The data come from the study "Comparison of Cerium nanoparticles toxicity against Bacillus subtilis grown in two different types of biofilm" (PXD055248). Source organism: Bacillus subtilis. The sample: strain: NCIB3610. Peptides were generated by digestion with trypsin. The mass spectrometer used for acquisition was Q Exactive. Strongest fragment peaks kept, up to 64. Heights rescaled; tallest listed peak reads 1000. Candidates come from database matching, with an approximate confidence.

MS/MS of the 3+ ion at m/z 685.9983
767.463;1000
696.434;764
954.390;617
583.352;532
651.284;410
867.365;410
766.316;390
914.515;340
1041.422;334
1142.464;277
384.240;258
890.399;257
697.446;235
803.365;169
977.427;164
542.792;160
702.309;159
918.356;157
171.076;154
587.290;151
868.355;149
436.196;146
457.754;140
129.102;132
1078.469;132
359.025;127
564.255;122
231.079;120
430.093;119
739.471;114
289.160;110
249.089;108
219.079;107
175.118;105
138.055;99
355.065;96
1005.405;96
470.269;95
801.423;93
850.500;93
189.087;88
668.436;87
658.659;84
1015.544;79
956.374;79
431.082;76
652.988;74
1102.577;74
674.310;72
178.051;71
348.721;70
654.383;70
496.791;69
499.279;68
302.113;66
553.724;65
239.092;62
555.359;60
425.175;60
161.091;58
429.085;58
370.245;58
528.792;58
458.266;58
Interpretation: VRDVILAM[+15.9949]TSSTDSQM[+15.9949]NR
Chance of being right: 99%
Molecular formula: C81H142N26O32S2
Bonds covered: 14 of 17
From protein: Purine nucleoside phosphorylase DeoD-type (deoD, O34925)
Position in protein: 100-117
Organism: Bacillus subtilis
Labelled peaks: 175.118 (y1); 289.160 (y2); 436.196 (y3); 564.255 (y4); 651.284 (y5); 766.316 (y6); 867.365 (y7); 954.390 (y8); 1041.422 (y9); 1142.464 (y10); 470.269 (b4); 583.352 (b5); 696.434 (b6); 348.721 (b6++); 767.463 (b7); 384.240 (b7++); 914.515 (b8); 457.754 (b8++); 1015.544 (b9); 1102.577 (b10); 587.290 (y5-CH4SO); 702.309 (y6-CH4SO); 803.365 (y7-CH4SO); 425.175 (y7-H2O++); 977.427 (y9-CH4SO); 1078.469 (y10-CH4SO); 499.279 (b9-H2O++); 542.792 (b10-H2O++); 555.359 (a5); 161.091 (int TS-CO); 171.076 (int TS-H2O); 189.087 (int TS); 219.079 (int AM[+15.9949]); 231.079 (int M[+15.9949]T-H2O); 249.089 (int M[+15.9949]T)